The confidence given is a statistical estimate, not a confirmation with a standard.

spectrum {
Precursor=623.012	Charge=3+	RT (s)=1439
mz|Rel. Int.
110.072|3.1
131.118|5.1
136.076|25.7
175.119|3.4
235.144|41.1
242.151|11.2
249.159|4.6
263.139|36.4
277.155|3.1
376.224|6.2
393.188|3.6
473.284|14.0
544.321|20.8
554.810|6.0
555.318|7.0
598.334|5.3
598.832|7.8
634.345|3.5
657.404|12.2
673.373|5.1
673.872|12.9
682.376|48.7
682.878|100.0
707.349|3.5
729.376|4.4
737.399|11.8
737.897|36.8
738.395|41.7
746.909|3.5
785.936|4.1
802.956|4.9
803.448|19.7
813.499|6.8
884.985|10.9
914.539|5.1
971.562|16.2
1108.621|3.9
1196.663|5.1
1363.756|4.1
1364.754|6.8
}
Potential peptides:
  VYIQPASHGTGVIAGGALR (0.99)
Modified residues: none | Elemental formula: C83H135N25O24 | Monoisotopic mass: 1866.0112 Da | Bond coverage: 12 of 18 | Protein: Small ribosomal subunit protein uS5 (rpsE, F0RF09) | Protein positions: 101-119 | Organism: Cellulophaga lytica
Interpreted peaks: 110.072 = immonium H, 136.076 = immonium Y, 175.119 = y1, 235.144 = a2, 242.151 = internal IQ, 249.159 = internal YI-28, 263.139 = b2, 277.155 = internal YI, 376.224 = b3, 393.188 = internal PASH, 473.284 = y5, 544.321 = y6, 554.810 = y12^2+, 598.334 = y13^2+, 598.832 = y13^2+ 13C, 657.404 = y7, 673.373 = y15-18^2+, 673.872 = y15-17^2+, 682.376 = y15^2+, 737.399 = y16-18^2+, 737.897 = y16-17^2+, 738.395 = y16-17^2+ 13C, 802.956 = y17^2+, 813.499 = y9, 914.539 = y10, 971.562 = y11, 1108.621 = y12, 1363.756 = y15, 1364.754 = y15 13C

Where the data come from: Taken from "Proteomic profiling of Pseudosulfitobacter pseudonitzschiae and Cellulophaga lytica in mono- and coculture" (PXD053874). Species listed for the study: Cellulophaga lytica and Pseudosulfitobacter pseudonitzschiae. Sample details: material: cells from agar colonies; medium: RMAR agar (1.2% agar). The peptides result from digestion with trypsin. For these measurements the instrument was Orbitrap Exploris 480 and fragmentation was done by HCD.